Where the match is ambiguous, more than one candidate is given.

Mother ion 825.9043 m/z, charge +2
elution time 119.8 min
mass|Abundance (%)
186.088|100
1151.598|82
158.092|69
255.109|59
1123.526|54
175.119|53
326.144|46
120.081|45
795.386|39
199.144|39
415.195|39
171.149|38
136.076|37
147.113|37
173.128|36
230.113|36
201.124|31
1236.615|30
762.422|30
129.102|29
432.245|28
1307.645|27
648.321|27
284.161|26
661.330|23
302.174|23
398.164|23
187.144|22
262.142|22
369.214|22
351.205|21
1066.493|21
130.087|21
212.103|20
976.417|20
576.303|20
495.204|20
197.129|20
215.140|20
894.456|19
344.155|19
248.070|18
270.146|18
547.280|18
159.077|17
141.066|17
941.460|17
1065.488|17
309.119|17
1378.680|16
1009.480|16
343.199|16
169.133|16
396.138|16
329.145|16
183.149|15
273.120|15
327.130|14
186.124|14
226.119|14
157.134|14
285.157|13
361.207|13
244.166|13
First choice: NASAAINDVFTDAVDK [99%]
Mods: none
Formula: C70H111N19O27
Calculated mass: 1649.7897 Da
Precursor mass error: +2.6 ppm
Protein match: 32 kDa GBP (lec-2, Q20684)
Protein's organism: Caenorhabditis elegans
Termini: one end was not made by the enzyme
Residues whose order the peaks leave open: N1-A2
Annotated peaks: imm F (120.081), y1-18 (129.102), y1-17 (130.087), int(AS-18) (141.066), y1 (147.113), a2 (158.092), int(AS) (159.077), b2 (186.088), int(ASA-18) (212.103), int(ASA) (230.113), b3-18 (255.109), y2 (262.142), b3 (273.120), b4-18 (326.144), b4-17 (327.130), int(NDV) (329.145), y3-18 (343.199), b4 (344.155), y3 (361.207), b5-17 (398.164), b5 (415.195), y4 (432.245), y5 (547.280), y6 (648.321), y7 (795.386), y8 (894.456), y9 (1009.480), y10 (1123.526), y11 (1236.615), y12 (1307.645), y13 (1378.680)

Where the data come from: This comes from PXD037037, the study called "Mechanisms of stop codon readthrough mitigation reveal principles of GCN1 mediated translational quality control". The study's record names Caenorhabditis elegans and Homo sapiens. enzyme=trypsin. For these measurements the instrument was Q Exactive HF and fragmentation was done by HCD.